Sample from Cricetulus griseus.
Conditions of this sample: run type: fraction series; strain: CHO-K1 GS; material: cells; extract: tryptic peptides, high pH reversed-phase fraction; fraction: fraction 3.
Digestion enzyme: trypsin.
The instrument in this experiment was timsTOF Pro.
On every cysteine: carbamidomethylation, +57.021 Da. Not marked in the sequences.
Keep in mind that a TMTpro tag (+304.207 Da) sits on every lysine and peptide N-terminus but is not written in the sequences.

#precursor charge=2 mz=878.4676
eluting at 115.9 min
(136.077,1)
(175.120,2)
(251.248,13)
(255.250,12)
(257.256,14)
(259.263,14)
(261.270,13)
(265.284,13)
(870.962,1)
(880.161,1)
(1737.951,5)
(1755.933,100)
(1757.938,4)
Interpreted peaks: y1 175.120, precursor 1755.933, immonium Y 136.077
Likeliest peptide: QVINGIESCLYR
Probability correct: 60%